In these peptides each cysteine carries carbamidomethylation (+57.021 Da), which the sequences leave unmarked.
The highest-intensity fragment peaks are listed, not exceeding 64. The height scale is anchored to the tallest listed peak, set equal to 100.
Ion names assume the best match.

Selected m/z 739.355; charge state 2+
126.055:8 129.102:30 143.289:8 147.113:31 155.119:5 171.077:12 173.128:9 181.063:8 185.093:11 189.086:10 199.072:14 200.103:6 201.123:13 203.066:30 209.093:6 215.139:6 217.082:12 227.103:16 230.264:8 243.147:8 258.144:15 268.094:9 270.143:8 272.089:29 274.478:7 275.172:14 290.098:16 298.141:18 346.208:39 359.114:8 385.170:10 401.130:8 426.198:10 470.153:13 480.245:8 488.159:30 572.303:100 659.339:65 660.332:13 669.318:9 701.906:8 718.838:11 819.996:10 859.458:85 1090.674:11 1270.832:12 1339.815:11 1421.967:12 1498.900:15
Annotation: 572.303: y5 | 859.458: y8 | 659.339: y6 | 346.208: y3 | 147.113: y1 | 488.159: b5-H2O | 203.066: int. SD | 129.102: y1-H2O | 272.089: int. SSD-H2O | 298.141: int. PEA | 227.103: int. PE | 290.098: int. SSD | 258.144: y2-NH3 | 199.072: b2-H2O | 275.172: y2 | 201.123: int. SI | 217.082: b2 | 185.093: int. SP | 426.198: int. PEAQ | 385.170: int. SPEA | 189.086: a2 | 173.128: int. SI-CO | 401.130: b4-H2O | 209.093: int. PE-H2O | 200.103: int. AQ
Hits:
* ESSDSISLSPEAQK (99%)
PTMs: none
Formula: C60H100N16O27
Calculated mass: 1476.6944 Da
Share of listed intensity explained: 73%
Backbone bonds with an ion: 7 of 13
Source protein: Anti-sigma-28 factor, FlgM (TPE_0830, S6A381)
Protein positions: 27-40
Observed mass: 1476.695 Da

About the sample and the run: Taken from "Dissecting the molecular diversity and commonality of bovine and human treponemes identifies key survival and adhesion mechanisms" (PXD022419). Sample conditions: organism: Treponema pedis; material: cell pellet. The peptides result from digestion with trypsin. The spectra were recorded on Q Exactive.